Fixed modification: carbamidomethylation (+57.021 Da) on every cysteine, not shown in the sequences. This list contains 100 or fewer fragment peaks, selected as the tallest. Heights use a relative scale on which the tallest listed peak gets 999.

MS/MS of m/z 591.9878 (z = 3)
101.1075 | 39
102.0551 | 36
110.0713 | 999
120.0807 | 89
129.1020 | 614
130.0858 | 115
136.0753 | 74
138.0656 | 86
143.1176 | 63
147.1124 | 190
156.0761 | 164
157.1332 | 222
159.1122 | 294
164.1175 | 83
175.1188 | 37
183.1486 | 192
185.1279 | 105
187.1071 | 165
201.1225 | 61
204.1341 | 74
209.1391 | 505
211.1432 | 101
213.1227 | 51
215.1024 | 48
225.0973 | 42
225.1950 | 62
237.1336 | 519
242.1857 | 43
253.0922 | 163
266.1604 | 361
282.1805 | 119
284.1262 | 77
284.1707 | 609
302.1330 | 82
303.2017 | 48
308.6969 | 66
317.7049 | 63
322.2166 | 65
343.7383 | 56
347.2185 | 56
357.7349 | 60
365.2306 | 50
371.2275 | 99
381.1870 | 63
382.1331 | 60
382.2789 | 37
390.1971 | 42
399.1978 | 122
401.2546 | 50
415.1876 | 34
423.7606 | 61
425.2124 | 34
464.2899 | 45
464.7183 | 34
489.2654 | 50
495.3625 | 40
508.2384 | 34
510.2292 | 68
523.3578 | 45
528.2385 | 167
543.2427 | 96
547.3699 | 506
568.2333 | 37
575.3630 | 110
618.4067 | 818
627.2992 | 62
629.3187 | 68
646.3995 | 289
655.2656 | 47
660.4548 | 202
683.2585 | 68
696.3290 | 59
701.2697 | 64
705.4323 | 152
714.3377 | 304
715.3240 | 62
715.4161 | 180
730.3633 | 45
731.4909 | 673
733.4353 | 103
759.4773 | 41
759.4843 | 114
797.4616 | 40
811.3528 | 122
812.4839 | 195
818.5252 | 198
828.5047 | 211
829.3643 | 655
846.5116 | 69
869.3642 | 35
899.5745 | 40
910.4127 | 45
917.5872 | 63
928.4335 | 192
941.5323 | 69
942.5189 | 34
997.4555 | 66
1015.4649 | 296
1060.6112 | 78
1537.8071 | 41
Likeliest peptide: HVKPIALSVDSVEDHK (0.99)
Theoretical neutral mass: 1772.9421 Da
Explained intensity: 77%
Bond coverage: 12 of 15
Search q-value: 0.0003
Measured neutral mass: 1772.942 Da
Annotation: 147.1124 y1 | 284.1707 y2 | 399.1978 y3 | 528.2385 y4 | 714.3377 y6 | 829.3643 y7 | 415.1876 y7++ | 928.4335 y8 | 464.7183 y8++ | 1015.4649 y9 | 508.2384 y9++ | 1537.8071 y14 | 237.1336 b2 | 365.2306 b3 | 575.3630 b5 | 646.3995 b6 | 759.4843 b7 | 846.5116 b8 | 423.7606 b8++ | 1060.6112 b10 | 129.1020 y1-H2O | 130.0858 y1-NH3 | 266.1604 y2-H2O | 381.1870 y3-H2O | 510.2292 y4-H2O | 696.3290 y6-H2O | 811.3528 y7-H2O | 997.4555 y9-H2O | 347.2185 b3-H2O | 828.5047 b8-H2O | 464.2899 b9-H2O++ | 209.1391 a2 | 547.3699 a5 | 618.4067 a6 | 731.4909 a7 | 818.5252 a8 | 157.1332 int. IA-CO | 159.1122 int. SV-CO | 183.1486 int. PI-CO | 185.1279 int. IA | 187.1071 int. SV | 201.1225 int. LS | 211.1432 int. PI | 215.1024 int. VD | 225.0973 int. DH-CO | 253.0922 int. DH | 282.1805 int. PIA | 302.1330 int. SVD | 371.2275 int. ALSV | 382.1331 int. EDH | 101.1075 K immonium | 102.0551 E immonium | 110.0713 H immonium

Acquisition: Proteins were cut into peptides with trypsin. Spectra from Q Exactive. Charge deconvolution was applied to those fragments whose charge was readable.